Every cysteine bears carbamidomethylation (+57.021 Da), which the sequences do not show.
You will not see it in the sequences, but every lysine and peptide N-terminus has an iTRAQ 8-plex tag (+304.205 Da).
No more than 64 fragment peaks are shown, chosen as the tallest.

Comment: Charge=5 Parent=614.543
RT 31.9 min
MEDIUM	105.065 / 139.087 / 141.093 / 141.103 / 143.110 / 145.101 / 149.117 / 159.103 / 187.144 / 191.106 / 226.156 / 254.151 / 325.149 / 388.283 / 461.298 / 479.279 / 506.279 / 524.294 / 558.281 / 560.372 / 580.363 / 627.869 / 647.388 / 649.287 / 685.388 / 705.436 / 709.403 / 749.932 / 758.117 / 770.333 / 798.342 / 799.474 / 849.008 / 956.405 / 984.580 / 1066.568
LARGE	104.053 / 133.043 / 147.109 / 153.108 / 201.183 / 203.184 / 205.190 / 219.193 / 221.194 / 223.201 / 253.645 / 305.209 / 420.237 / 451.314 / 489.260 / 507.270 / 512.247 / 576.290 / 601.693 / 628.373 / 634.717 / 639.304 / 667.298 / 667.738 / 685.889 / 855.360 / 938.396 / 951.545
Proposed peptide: DSCMGTLVVKNGGKEEK (0.99)
Molecular formula: C103[13C]28H226N34[15N]4O40S2
Calculated monoisotopic mass: 3067.7081 Da
Cleavages seen: 11 of 16
Residues whose order the peaks leave open: L7-K10, G12-K14
Explained peaks:
451.314,y1 +K
580.363,y2 +E
709.403,y3 +E
628.373,y6(2+) +GGK
685.388,y7(2+) +N
420.237,b1 +D
507.270,b2 +S
667.298,b3 +C
798.342,b4 +M
855.360,b5 +G
956.405,b6 +T
489.260,b2-H2O
649.287,b3-H2O
938.396,b6-H2O
479.279,a2
639.304,a3
104.053,Imm-M
133.043,Imm-C(cam)
305.209,intact tag

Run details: Source organism: Capra hircus. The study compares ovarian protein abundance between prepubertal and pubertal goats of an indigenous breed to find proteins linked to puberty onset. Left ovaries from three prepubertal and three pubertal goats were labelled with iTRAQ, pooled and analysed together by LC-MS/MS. Recorded for this sample: strain: Anhui white goat; material: ovary; itraq mix: prepubertal and pubertal ovaries. The protease used was trypsin. The spectra were recorded on Q Exactive HF.